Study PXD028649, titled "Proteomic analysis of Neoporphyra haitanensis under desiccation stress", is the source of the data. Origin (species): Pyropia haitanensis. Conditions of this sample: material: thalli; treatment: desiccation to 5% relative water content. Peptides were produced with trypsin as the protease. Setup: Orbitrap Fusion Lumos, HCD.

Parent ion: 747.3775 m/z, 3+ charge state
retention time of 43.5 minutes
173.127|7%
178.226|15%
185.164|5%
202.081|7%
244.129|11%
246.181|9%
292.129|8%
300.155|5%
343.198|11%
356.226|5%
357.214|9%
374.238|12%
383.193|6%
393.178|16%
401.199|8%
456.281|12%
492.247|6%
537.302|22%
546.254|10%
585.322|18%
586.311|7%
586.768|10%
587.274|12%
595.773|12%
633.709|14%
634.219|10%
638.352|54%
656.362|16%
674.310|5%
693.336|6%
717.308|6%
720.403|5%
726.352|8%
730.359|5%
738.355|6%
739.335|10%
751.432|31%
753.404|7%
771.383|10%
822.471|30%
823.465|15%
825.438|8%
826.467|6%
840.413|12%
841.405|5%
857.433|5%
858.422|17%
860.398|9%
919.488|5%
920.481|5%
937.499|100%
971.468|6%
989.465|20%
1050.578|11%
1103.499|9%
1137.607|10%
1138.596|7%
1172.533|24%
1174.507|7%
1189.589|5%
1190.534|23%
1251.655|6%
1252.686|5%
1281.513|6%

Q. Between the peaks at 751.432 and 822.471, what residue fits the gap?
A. The step is 71.039; alanine (A) has residue mass 71.037 and matches it.

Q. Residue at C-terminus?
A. Lysine, K.

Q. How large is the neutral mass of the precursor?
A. Neutral mass = 3 × (m/z − 1.00728) = 2239.111 Da.

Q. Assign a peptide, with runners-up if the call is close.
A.
- KDVLEAN(+0.98)SMNSIDAITYQVK (very strong)

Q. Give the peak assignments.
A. 937.499 y8+, 638.352 y5+, 751.432 y6+, 822.471 y7+, 1172.533 b11-H2O+, 1190.534 b11+, 537.302 y4+, 989.465 b9+, 585.322 b5+, 858.422 b8+, 393.178 TYQ internal, 656.362 b6+, 595.773 b11++, 374.238 y3+, 456.281 b4+, 840.413 b8-H2O+, 587.274 b11-H2O++ M+1, 343.198 b3+, 244.129 b2+, 1050.578 y9+, 771.383 b7+, 586.768 b11-H2O++, 1137.607 y10+, 246.181 y2+, 1103.499 b10+, 357.214 y3-NH3+, 292.129 YQ internal, 726.352 y13-H2O++, 202.081 NS internal, 1251.655 y11+, 492.247 TYQV internal, 920.481 y8-NH3+, 919.488 y8-H2O+, 356.226 y3-H2O+, 841.405 b8-NH3+, 300.155 IDA internal

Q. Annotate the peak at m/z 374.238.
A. The ion y3+ accounts for m/z 374.238: the last 3 residues (QVK), charge 1+.

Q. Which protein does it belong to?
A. Cytochrome c6 (petJ, M9PRP8), residues 58 to 77.

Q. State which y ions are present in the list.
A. y2, y3, y4, y5, y6, y7, y8, y9, y10 and y11.

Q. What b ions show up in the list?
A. b2, b3, b4, b5, b6, b7, b8, b9, b10 and b11.